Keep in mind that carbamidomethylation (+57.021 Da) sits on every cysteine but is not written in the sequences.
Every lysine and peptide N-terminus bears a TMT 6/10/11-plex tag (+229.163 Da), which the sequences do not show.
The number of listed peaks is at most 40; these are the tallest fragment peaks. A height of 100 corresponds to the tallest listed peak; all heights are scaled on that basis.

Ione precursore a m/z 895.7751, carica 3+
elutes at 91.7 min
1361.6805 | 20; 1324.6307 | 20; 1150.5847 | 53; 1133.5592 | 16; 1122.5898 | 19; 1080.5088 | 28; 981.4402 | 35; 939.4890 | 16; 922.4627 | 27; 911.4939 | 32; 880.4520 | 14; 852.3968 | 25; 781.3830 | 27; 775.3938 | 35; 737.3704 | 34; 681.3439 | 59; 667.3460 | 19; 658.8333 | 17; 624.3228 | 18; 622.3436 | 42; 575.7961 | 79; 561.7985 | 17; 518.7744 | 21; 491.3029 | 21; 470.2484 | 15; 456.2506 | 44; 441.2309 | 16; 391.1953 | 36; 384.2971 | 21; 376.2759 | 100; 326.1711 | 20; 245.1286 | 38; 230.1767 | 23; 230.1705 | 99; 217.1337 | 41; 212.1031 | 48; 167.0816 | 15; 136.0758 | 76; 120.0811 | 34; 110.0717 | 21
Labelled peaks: 376.28 [y1] | 230.17 [cleaved tag] | 575.80 [b7++] | 136.08 [Imm-Y] | 681.34 [b9++] | 1150.58 [b7] | 212.10 [internal-PN] | 622.34 [y3] | 217.13 [internal-FP-CO] | 245.13 [internal-FP] | 981.44 [y6] | 775.39 [b4-NH3] | 120.08 [Imm-F] | 737.37 [y4] | 911.49 [a5] | 1080.51 [y7] | 922.46 [b5-NH3] | 852.40 [y5] | 491.30 [y2] | 518.77 [b6++] | 1324.63 [y9] | 1361.68 [b9] | 1122.59 [a7] | 624.32 [b8++] | 939.49 [b5] | 1133.56 [b7-NH3] | 470.25 [b5++]
Peptide: ERYNFPNPNPFVEDDMDK
Probability: 99%
Mods: only the fixed ones
Theoretical neutral mass: 2684.2946 Da
Precursor error: +3.3 ppm
Share of listed intensity explained: 78%
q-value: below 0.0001
Protein match: Eukaryotic translation initiation factor 3 subunit D (EIF3D, O15371)
Residues: 333-350
Measured neutral mass: 2684.303 Da
Residues whose order the peaks leave open: E1-F5, P10-F11

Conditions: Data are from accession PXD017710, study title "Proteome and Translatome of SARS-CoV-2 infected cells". The sample comes from Homo sapiens. Human cells were infected with SARS-CoV-2 and their proteome and translatome were profiled at 2, 6, 10 and 24 hours after infection. Samples were multiplexed with TMT labelling, with a bridge channel of control sample, and the pooled multiplex was fractionated by high-pH reversed-phase chromatography. Proteins were subjected to digestion with trypsin. Instrument: Q Exactive HF; fragmentation: HCD.